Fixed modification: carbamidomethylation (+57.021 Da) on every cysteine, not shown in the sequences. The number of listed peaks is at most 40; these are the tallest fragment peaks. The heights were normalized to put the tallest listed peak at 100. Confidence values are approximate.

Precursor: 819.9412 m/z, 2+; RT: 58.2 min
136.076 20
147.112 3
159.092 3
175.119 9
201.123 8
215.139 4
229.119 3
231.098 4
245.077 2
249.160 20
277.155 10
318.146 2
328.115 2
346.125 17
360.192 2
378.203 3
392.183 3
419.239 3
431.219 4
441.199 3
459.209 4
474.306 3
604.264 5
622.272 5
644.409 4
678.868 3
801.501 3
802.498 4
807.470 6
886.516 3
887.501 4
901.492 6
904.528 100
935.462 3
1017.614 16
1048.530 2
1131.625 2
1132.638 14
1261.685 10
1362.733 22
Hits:
- YLTEDIPYGLSVIR	99%
PTMs: none
Molecular formula: C76H119N17O23
Backbone bonds with an ion: 9 of 13
Neutral mass: 1637.868 Da
Peaks accounted for: y1 = 175.119, y4 = 474.306, y6 = 644.409, y7 = 807.470, y8 = 904.528, y9 = 1017.614, y10 = 1132.638, y11 = 1261.685, y12 = 1362.733, b2 = 277.155, b3 = 378.203, b5 = 622.272, y8-H2O = 886.516, y8-NH3 = 887.501, b3-H2O = 360.192, b5-H2O = 604.264, a2 = 249.160, internal LS = 201.123, internal LT = 215.139, internal DI = 229.119, internal TE = 231.098, internal ED = 245.077, internal PYG = 318.146, internal TED-H2O = 328.115, internal TED = 346.125, internal LTED = 459.209, Imm-Y = 136.076

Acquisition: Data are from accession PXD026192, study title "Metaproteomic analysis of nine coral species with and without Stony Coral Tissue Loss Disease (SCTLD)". The sample: organism: Meandrina meandrites; material: coral nubbin (tissue with skeleton). The proteins were cleaved with trypsin. Instrument used: Orbitrap Fusion Lumos.